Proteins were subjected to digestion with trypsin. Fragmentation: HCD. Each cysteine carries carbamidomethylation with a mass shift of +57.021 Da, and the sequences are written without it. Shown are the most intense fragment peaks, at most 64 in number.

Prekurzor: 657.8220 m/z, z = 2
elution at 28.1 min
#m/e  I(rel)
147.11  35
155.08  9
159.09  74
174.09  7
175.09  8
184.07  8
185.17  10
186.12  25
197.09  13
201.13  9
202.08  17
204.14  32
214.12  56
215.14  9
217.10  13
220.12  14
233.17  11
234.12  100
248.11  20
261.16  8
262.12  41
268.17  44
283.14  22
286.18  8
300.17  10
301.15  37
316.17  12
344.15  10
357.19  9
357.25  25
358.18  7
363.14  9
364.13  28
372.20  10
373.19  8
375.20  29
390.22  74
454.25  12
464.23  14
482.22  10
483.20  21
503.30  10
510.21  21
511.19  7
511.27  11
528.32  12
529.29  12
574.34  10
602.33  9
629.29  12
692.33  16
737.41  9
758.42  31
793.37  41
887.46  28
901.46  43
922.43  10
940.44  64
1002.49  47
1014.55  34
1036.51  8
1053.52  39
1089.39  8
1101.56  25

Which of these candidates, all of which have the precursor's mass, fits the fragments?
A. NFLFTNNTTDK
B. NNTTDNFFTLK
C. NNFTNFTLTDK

A: NFLFTNNTTDK.

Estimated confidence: secure, 99%
Fragment matches: 147.11 y1; 234.12 a2; 262.12 b2; 357.19 b3-H2O; 358.18 b3-NH3; 375.20 b3; 464.23 y4; 692.33 y6; 793.37 y7; 922.43 y8-H2O; 940.44 y8; 1053.52 y9
Apparently also in the isolation window: VNVDEVGGEALGR, charge 2, m/z 657.84; its peaks: 214.12 b2; 758.42 y8; 887.46 y9; 1002.49 y10; 1101.56 y11